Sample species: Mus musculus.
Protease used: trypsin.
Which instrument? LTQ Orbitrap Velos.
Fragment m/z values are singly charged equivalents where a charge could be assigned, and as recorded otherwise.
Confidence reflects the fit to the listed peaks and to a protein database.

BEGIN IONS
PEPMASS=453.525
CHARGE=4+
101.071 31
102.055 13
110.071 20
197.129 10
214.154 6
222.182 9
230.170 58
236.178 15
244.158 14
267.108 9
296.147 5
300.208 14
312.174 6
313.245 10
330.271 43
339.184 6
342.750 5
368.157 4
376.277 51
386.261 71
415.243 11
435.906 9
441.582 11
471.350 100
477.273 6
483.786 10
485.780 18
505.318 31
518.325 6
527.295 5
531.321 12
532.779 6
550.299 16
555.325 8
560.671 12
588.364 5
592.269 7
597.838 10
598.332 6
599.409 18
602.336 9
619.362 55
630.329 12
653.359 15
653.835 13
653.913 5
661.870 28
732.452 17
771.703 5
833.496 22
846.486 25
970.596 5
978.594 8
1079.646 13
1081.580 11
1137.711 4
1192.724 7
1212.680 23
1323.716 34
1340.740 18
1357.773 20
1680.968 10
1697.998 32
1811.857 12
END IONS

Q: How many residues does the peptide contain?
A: Its length is 11 residues.

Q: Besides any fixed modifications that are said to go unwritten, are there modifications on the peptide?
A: Yes, it has a TMT 6/10/11-plex tag on K2 and a TMT 6/10/11-plex tag on K11.

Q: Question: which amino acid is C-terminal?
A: Residue: lysine (K).

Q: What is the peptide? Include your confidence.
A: LK[TMT6plex]QIEHTLNEK[TMT6plex]
P(correct): 99%

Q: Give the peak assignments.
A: immonium Q 101.071, immonium E 102.055, immonium H 110.071, whole tag 230.170, b2++ 236.178, y2-H2O++ 244.158, internal EH 267.108, b3++ 300.208, internal EHT 368.157, y1 376.277, b2 471.350, y6++ 485.780, y2 505.318, b7-H2O++ 531.321, y7++ 550.299, y8-H2O++ 597.838, y8-NH3++ 598.332, b3 599.409, y3-NH3 602.336, y3 619.362, y9-H2O++ 661.870, y4 732.452, y5 833.496, b6 978.594, b7 1079.646, y7-H2O 1081.580, b8 1192.724, y8 1212.680, y9-NH3 1323.716, y9 1340.740, y10-NH3 1680.968, y10 1697.998

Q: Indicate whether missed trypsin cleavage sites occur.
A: 1, on the C-terminal side of K2.